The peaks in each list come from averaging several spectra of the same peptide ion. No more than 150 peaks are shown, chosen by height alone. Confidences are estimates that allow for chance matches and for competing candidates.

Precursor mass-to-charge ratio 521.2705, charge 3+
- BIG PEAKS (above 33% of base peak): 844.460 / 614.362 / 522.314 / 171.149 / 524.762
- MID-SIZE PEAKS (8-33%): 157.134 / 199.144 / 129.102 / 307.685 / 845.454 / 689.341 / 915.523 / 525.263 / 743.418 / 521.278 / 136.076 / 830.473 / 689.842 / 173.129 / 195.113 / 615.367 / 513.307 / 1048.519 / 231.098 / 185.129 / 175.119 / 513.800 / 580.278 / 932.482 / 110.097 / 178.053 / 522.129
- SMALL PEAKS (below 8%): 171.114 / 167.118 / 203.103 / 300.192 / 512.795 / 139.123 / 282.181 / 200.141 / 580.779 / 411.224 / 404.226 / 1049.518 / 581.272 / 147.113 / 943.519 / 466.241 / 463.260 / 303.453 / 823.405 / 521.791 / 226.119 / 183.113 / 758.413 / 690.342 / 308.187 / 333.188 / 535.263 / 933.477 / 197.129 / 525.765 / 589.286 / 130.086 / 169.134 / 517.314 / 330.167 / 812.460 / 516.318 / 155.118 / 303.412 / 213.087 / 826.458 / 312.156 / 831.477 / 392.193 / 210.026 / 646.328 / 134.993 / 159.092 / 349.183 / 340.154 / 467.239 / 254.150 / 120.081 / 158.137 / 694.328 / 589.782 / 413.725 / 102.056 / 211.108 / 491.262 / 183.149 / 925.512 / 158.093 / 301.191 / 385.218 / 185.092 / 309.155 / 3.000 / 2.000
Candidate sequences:
#1 ALSLEPQNKDYQR [99%]
PTMs: none | Protein: Poly-beta-1,6-N-acetyl-D-glucosamine export protein (pgaA, P69434) | Protein positions: 124-136 | Species: Escherichia coli
Matched peaks: 524.762 y8++, 157.134 a2, 689.341 y11++, 525.263 y8++ isotope, 521.278 precursor+++, 136.076 immonium Y, 689.842 y11++ isotope, 1048.519 y8, 185.129 b2, 175.119 y1, 580.278 y9-H2O++, 167.118 b2-H2O, 580.779 y9-H2O++ isotope, 1049.518 y8 isotope, 581.272 y4, 466.241 y3, 823.405 y6, 690.342 y11++ 2nd isotope, 525.765 y8++ 2nd isotope, 589.286 y9++, 330.167 internal SLE, 312.156 internal SLE-H2O, 467.239 y3 isotope, 254.150 b3-H2O, 158.137 a2 isotope, 589.782 y9++ isotope, 102.056 immonium E, 158.093 y1-NH3

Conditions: Derived from Escherichia coli. Fragmentation: HCD.